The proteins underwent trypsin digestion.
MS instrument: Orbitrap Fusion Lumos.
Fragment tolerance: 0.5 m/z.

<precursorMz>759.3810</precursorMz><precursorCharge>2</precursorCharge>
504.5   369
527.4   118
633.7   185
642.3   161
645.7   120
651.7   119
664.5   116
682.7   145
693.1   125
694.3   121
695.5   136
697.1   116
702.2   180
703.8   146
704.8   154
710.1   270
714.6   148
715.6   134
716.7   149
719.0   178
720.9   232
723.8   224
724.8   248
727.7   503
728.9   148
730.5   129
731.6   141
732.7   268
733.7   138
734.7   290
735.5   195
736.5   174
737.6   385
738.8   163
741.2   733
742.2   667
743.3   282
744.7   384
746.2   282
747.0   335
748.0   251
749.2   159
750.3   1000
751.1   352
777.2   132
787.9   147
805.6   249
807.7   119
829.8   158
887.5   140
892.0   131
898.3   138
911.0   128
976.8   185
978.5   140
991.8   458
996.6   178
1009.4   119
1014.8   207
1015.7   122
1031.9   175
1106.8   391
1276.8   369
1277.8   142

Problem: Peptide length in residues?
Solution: 14 residues in total.

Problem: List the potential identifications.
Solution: LQGLDGEATEPM(ox)IK
Est. probability: 99%

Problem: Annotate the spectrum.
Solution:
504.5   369 y4
527.4   118 b5
633.7   185 y5
642.3   161 ?
645.7   120 ?
651.7   119 ?
664.5   116 ?
682.7   145 ?
693.1   125 ?
694.3   121 ?
695.5   136 b7-H2O
697.1   116 ?
702.2   180 ?
703.8   146 ?
704.8   154 ?
710.1   270 ?
714.6   148 ?
715.6   134 ?
716.7   149 ?
719.0   178 ?
720.9   232 ?
723.8   224 ?
724.8   248 ?
727.7   503 ?
728.9   148 ?
730.5   129 ?
731.6   141 ?
732.7   268 ?
733.7   138 ?
734.7   290 y6
735.5   195 ?
736.5   174 ?
737.6   385 ?
738.8   163 ?
741.2   733 ?
742.2   667 ?
743.3   282 ?
744.7   384 ?
746.2   282 ?
747.0   335 ?
748.0   251 ?
749.2   159 ?
750.3   1000 p-H2O++
751.1   352 ?
777.2   132 ?
787.9   147 ?
805.6   249 y7
807.7   119 ?
829.8   158 ?
887.5   140 ?
892.0   131 ?
898.3   138 ?
911.0   128 ?
976.8   185 ?
978.5   140 ?
991.8   458 y9
996.6   178 b10-H2O
1009.4   119 ?
1014.8   207 b10
1015.7   122 b10 isotope
1031.9   175 ?
1106.8   391 y10
1276.8   369 y12
1277.8   142 y12 isotope

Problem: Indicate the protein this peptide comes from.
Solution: Auxin transport protein BIG (BIG1-1, D8QVR5), residues 3842 to 3855; number of other genes with the same peptide: 1.